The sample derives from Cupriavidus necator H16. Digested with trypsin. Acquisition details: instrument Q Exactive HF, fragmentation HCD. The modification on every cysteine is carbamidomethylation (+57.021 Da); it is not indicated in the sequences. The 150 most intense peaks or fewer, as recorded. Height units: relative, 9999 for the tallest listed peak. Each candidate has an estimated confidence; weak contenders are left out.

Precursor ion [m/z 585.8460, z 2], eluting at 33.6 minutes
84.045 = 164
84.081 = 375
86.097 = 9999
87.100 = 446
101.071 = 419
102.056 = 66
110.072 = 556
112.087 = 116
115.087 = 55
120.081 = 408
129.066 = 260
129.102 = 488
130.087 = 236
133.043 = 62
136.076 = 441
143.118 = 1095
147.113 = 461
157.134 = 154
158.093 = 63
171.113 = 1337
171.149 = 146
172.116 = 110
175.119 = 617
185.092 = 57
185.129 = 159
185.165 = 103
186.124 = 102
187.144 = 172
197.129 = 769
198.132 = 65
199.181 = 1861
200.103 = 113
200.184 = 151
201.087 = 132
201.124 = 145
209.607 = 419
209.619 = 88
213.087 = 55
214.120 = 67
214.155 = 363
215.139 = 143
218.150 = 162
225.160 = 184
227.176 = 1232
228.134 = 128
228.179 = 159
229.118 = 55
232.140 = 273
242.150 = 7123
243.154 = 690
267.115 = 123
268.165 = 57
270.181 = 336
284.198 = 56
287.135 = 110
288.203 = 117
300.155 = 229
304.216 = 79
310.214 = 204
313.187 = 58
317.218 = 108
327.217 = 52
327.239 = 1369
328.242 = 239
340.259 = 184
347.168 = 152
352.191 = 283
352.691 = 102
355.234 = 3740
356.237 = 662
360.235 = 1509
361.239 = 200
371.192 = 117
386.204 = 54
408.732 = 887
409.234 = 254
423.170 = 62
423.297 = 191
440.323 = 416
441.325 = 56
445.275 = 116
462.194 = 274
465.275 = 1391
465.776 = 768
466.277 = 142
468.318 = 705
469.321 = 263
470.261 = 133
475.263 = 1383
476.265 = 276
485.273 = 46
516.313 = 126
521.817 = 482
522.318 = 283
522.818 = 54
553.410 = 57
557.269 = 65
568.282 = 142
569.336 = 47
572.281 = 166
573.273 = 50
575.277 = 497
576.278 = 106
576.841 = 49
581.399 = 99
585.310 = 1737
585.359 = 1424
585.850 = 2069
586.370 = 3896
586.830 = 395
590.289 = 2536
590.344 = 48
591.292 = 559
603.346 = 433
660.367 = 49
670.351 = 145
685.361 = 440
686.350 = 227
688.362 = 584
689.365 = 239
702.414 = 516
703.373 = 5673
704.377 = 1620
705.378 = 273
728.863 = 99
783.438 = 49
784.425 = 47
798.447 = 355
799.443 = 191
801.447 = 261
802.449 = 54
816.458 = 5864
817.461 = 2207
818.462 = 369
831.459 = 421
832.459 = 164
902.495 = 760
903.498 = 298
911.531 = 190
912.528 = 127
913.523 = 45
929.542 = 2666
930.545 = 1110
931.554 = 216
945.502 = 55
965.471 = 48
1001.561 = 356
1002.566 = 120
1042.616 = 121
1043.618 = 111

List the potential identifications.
{"GAIIILDDGRK": 0.99}

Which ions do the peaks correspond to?
84.081	Imm-K-NH3
86.097	Imm-L/I
87.100	Imm-L/I iso1
101.071	a2
112.087	Imm-R-NH3
129.066	b2
129.102	y1-H2O
130.087	y1-NH3
147.113	y1
157.134	internal AI-CO
185.129	internal AI
199.181	internal II-CO
200.184	internal II-CO iso1
201.124	internal LD-CO
214.155	a3
227.176	internal II
228.179	internal II iso1
229.118	internal LD
242.150	b3
243.154	b3 iso1
287.135	y5-NH3²⁺
327.239	a4
328.242	a4 iso1
340.259	internal III
352.191	y6²⁺
352.691	y6²⁺ iso1
355.234	b4
356.237	b4 iso1
360.235	y3
361.239	y3 iso1
408.732	y7²⁺
409.234	y7²⁺ iso1
440.323	a5
441.325	a5 iso1
465.275	y8²⁺
465.776	y8²⁺ iso1
466.277	y8²⁺ iso2
468.318	b5
469.321	b5 iso1
475.263	y4
476.265	y4 iso1
521.817	y9²⁺
522.318	y9²⁺ iso1
522.818	y9²⁺ iso2
553.410	a6
572.281	y5-H2O
576.841	parent-H2O²⁺
581.399	b6
585.850	parent²⁺
590.289	y5
591.292	y5 iso1
685.361	y6-H2O
686.350	y6-NH3
703.373	y6
704.377	y6 iso1
705.378	y6 iso2
798.447	y7-H2O
799.443	y7-H2O iso1
816.458	y7
817.461	y7 iso1
818.462	y7 iso2
911.531	y8-H2O
912.528	y8-H2O iso1
913.523	y8-H2O iso2
929.542	y8
930.545	y8 iso1
931.554	y8 iso2
1042.616	y9
1043.618	y9 iso1

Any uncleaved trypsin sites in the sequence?
Total missed: 1 (after R10).

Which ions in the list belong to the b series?
b2, b3, b4, b5 and b6.

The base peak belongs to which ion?
m/z 86.097 is labelled Imm-L/I, which refers to the immonium ion of leucine or isoleucine.

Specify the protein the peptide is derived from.
4-hydroxybutyrate dehydrogenase (gbd, Q59104), residues 149 to 159; the same sequence is also encoded elsewhere (other genes: 2).